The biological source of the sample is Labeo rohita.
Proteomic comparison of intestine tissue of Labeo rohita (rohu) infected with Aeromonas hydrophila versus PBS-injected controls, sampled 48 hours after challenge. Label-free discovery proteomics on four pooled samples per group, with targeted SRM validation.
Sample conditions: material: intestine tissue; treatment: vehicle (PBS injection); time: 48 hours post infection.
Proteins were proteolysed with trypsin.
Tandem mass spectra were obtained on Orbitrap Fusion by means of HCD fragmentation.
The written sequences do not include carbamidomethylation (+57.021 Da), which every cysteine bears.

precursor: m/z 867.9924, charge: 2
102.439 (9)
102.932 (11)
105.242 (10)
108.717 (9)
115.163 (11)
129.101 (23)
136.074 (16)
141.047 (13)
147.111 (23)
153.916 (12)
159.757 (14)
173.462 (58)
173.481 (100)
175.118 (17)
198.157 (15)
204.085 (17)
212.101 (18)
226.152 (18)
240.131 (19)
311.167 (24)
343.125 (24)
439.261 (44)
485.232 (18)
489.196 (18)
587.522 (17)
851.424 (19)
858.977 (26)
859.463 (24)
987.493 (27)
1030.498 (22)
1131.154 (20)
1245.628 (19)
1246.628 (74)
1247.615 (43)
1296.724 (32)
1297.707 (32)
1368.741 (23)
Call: KPAAAPVLSPQDVQVSK
Chance of being right: 90%
Modified residues: none; Elemental formula: C77H131N21O24; Mass error: +1.5 ppm; Explained intensity: 26%; Backbone bonds with an ion: 4 of 16; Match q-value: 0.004; Source protein: Cytochrome b-c1 complex subunit mitochondrial-like protein (ROHU_028871, A0A498M3I4); Protein positions: 32-48; Species: Labeo rohita; Precursor neutral mass: 1733.970 Da
Ion assignments: y1-H2O 129.101, y1 147.111, a2 198.157, b2 226.152, PAA internal 240.131, PAAA internal 311.167, b5 439.261, p-H2O^2 858.977, p-NH3^2 859.463, y9 987.493